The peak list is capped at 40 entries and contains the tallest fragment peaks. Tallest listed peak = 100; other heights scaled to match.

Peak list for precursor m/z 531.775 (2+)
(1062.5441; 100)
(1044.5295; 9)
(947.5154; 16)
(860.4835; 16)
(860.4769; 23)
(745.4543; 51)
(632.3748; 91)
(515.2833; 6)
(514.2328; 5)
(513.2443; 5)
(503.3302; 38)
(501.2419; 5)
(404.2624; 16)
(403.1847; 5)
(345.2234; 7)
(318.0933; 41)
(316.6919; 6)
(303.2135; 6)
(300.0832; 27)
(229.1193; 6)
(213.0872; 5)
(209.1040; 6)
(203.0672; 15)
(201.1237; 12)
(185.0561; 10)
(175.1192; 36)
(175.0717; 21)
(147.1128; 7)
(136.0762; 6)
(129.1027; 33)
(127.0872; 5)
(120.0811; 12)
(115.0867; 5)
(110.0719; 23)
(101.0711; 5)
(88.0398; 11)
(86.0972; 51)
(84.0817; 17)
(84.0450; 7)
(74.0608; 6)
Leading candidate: DSDIEVTKR, probability 99%
Calculated monoisotopic mass: 1061.5353 Da; Neutral mass: 1061.535 Da; Residues the ladder does not order: none
Peak labels:
y1: 175.1192
y2: 303.2135
y3: 404.2624
y4: 503.3302
y5: 632.3748
y5^2+: 316.6919
y6: 745.4543
y7: 860.4835
y8: 947.5154
b2: 203.0672
b3: 318.0933
b2-H2O: 185.0561
b3-H2O: 300.0832
a1: 88.0398
a2: 175.0717
p: 1062.5441
int VT: 201.1237
int DI: 229.1193
imm. T: 74.0608
imm. E-H2O: 84.0450
imm. K-NH3: 84.0817
imm. L/I: 86.0972

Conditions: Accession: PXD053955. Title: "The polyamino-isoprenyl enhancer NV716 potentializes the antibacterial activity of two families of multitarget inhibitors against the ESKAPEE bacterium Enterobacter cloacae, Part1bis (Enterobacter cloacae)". Sample organism: Enterobacter cloacae. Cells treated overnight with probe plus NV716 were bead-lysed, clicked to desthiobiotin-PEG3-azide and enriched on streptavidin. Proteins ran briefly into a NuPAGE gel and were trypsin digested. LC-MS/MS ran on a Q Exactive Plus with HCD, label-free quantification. The proteins were cleaved with trypsin. MS used: Q Exactive Plus. Fragments with a clear isotope pattern were recalculated as singly charged ions.